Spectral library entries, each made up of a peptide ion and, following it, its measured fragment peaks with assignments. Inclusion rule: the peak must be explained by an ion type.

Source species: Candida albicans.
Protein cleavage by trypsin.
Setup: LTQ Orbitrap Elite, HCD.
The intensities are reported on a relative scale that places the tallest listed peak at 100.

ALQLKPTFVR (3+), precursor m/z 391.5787
101.07;11.8 immonium Q
120.08;100.0 immonium F
157.13;54.0 a2
175.12;33.9 y1
185.13;11.1 b2
310.18;8.2 y5^2
485.80;10.4 y8-H2O^2
486.29;14.0 y8-NH3^2
522.31;8.4 y4
619.36;73.7 y5
747.46;15.5 y6
Confidence in the match: 99%

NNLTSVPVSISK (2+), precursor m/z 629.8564
129.10;65.3 y1-H2O
130.09;17.4 y1-NH3
147.11;31.2 y1
212.07;36.8 b2-NH3
229.09;100.0 b2
234.15;37.2 y2
266.15;15.1 int(SVP-H2O)
284.16;21.6 int(SVP)
325.15;13.1 b3-NH3
342.18;30.9 b3
434.26;23.3 y4
816.49;20.6 y8
917.54;32.9 y9
Confidence in the match: 99%

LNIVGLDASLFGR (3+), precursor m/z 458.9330
120.08;47.4 immonium F
143.12;21.9 int(GL-CO)
158.09;17.5 y1-NH3
159.08;13.2 int(AS)
171.11;12.9 int(GL)
173.13;28.1 int(SL-CO)
175.12;30.5 y1
183.11;20.6 int(SL-H2O)
185.17;11.7 int(IV-CO)
187.07;5.3 int(DA)
200.14;22.4 a2
201.13;9.2 int(SL)
211.11;14.6 b2-NH3
213.16;5.9 int(IV)
215.12;16.4 y2-NH3
228.14;93.6 b2
232.14;27.6 y2
270.18;7.5 int(IVG)
286.14;8.9 int(GLD)
341.22;28.7 b3
362.18;14.3 y3-NH3
379.21;100.0 y3
384.23;7.4 int(NIVG)
385.21;7.8 int(VGLD)
492.30;42.6 y4
497.31;8.0 b5
579.33;47.6 y5
632.35;5.7 y6-H2O
650.37;23.2 y6
747.39;6.0 y7-H2O
765.39;17.6 y7
917.49;5.5 y9-H2O
935.50;10.2 y9
Confidence in the match: 99%

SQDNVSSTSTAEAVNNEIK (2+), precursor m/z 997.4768
129.10;22.5 y1-H2O
147.11;20.9 y1
216.10;66.8 b2
230.08;35.4 int(DN)
329.15;22.3 int(DNV)
331.13;28.1 b3
358.14;23.2 int(QDN)
428.14;26.4 b4-NH3
445.17;54.8 b4
503.28;17.9 y4
516.24;30.5 a5
527.21;28.7 b5-NH3
544.24;49.3 b5
617.33;55.8 y5
716.40;25.5 y6
787.44;30.1 y7
987.51;19.5 y9
1088.57;22.3 y10
1175.60;34.3 y11
1363.68;35.3 y13
1450.71;100.0 y14
Confidence in the match: 99%